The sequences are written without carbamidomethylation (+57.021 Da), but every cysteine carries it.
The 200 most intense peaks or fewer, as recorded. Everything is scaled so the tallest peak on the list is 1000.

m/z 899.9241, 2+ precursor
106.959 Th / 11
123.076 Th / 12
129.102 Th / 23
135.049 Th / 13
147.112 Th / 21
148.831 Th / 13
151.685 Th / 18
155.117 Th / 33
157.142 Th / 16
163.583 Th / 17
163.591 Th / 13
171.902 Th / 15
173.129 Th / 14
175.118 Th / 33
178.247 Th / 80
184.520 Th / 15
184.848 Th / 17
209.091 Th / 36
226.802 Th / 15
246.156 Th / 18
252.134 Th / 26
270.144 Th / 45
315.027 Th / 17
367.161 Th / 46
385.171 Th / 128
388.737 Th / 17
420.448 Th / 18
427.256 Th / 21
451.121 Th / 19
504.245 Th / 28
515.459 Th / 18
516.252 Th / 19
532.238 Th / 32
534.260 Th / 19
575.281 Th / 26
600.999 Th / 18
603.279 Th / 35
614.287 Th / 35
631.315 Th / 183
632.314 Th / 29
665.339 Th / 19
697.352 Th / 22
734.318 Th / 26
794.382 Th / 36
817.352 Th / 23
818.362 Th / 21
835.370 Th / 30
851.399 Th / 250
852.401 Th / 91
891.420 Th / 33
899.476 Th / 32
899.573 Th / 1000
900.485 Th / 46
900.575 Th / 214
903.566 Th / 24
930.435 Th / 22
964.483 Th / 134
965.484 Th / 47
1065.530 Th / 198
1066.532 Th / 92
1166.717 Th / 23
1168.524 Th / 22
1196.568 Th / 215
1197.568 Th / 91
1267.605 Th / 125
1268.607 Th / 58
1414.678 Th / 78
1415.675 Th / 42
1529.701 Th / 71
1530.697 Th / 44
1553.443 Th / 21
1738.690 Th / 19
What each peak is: y1 175.118 | y5 534.260 | y6 631.315 | y7 794.382 | y8 851.399 | y9 964.483 | y10 1065.530 | y11 1196.568 | y12 1267.605 | y13 1414.678 | y14 1529.701 | b2 270.144 | b3 385.171 | b4 532.238 | b5 603.279 | b6 734.318 | b7 835.370 | b10 1168.524 | y5-H2O 516.252 | y6-NH3 614.287 | b2-H2O 252.134 | b3-H2O 367.161 | b7-H2O 817.352 | b8-H2O 930.435 | a4 504.245 | a5 575.281 | y6 13C 632.314 | b7-H2O 13C 818.362 | y8 13C 852.401 | y9 13C 965.484 | y10 13C 1066.532 | y11 13C 1197.568 | y12 13C 1268.607 | y13 13C 1415.675 | y14 13C 1530.697
Top candidate: [Delta:H(2)C(2)]-DKDFAMTIGYPGSTNR [0.85]; else none of these [0.15]
Mods: an acetaldehyde adduct on the N-terminus | Calculated mass: 1797.8356 Da | Share of listed intensity explained: 55% | Bonds covered: 11 of 15 | Observed mass: 1797.834 Da

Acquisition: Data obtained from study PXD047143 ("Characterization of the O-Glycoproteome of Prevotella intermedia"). Species sampled: Prevotella intermedia ATCC 25611 = DSM 20706. Digestion: trypsin. The measurements were made on Orbitrap Fusion Lumos.